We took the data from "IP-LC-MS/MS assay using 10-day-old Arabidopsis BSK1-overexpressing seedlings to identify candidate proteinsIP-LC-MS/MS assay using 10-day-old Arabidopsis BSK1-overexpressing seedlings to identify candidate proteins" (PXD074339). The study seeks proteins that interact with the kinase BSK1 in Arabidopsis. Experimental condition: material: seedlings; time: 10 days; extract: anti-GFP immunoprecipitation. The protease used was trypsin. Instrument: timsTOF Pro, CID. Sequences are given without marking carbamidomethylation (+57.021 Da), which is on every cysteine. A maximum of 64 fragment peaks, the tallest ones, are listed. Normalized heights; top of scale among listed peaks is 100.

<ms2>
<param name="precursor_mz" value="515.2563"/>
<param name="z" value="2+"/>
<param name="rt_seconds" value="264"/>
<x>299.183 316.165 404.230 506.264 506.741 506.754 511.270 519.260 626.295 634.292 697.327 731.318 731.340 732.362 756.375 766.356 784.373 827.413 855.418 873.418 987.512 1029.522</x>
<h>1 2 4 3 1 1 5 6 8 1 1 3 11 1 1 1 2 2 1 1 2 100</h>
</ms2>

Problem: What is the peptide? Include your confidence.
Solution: AARPDDASAR (confidence 99%)

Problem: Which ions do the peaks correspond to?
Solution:
* 404.230 = y4
* 519.260 = y5
* 634.292 = y6
* 731.340 = y7
* 299.183 = b3
* 511.270 = b5
* 626.295 = b6
* 697.327 = b7
* 784.373 = b8
* 855.418 = b9
* 316.165 = y3-NH3
* 766.356 = b8-H2O
* 756.375 = a8
* 827.413 = a9
* 506.264 = precursor-H2O 2+
* 506.741 = precursor-NH3 2+
* 1029.522 = precursor

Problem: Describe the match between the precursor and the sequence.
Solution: Taking 515.2572 as the calculated m/z, the error equals -1.8 ppm.

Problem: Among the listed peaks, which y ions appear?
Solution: y4, y5, y6 and y7.

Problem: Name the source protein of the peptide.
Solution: Protein NCA1 (NCA1, Q9M2V1), residues 36 to 45 (not unique: other genes encoding it, 1).

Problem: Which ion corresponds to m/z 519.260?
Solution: Assignment for m/z 519.260: y5, i.e. the last 5 residues (DASAR), charge 1+.